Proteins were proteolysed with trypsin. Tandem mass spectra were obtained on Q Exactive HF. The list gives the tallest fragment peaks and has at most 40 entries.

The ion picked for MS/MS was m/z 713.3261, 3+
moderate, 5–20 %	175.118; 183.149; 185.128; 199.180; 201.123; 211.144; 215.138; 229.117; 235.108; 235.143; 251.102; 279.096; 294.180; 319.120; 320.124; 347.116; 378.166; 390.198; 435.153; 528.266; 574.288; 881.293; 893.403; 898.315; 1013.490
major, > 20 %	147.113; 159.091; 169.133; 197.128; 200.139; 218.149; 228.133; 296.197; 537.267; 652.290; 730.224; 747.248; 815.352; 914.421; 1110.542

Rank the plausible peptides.
C[+57.0215]WNDNGPAIPVVYDFGDAK (99%)

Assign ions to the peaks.
147.113	y1+
159.091	immonium W
169.133	internal PV-CO
183.149	internal IP-CO
185.128	internal AI
197.128	internal PV
200.139	y2-H2O+
201.123	y2-NH3+
211.144	internal IP
218.149	y2+
251.102	internal YD-CO
279.096	internal YD
296.197	internal PVV
319.120	a2+
320.124	internal DFG
347.116	b2+
378.166	internal VYD
390.198	y4+
435.153	internal DFGD
537.267	y5+
574.288	internal PVVYD
652.290	y6+
730.224	b6-NH3+
747.248	b6+
815.352	y7+
898.315	b8-NH3+
914.421	y8+
1013.490	y9+
1110.542	y10+

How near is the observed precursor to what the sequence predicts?
-0.5 ppm, based on a calculated m/z of 713.3264.

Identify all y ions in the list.
y1, y2, y4, y5, y6, y7, y8, y9 and y10.